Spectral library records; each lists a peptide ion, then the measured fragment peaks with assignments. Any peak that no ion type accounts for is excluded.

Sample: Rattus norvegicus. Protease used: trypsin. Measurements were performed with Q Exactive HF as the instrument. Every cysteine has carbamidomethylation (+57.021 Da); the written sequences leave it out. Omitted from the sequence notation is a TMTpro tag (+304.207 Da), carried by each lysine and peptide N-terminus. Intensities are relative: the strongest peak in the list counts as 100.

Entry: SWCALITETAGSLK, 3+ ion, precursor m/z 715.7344
145.097 2 TA-CO internal
155.082 3 TA-H2O internal
159.092 5 imm W
173.092 3 TA internal
173.128 2 SL-CO internal
187.144 3 IT-CO internal
197.128 7 IT-H2O internal
201.123 3 SL internal
203.102 3 TE-CO internal
213.087 5 TE-H2O internal
215.139 5 IT internal
231.098 6 TE internal
305.215 10 intact tag
314.135 12 TET-H2O internal
332.146 2 TET internal
392.247 5 b1
451.320 66 y1
564.404 29 y2
651.436 15 y3
690.450 5 y4-H2O
708.458 44 y4
710.363 6 a3
738.357 21 b3
779.496 14 y5
781.397 4 a4
809.394 92 b4
880.543 9 y6
894.480 6 a5
922.478 100 b5
1035.563 40 b6
1092.626 3 y8-H2O
1110.632 6 y8
1118.602 7 b7-H2O
1136.610 17 b7
1247.644 3 b8-H2O
Assignment confidence: high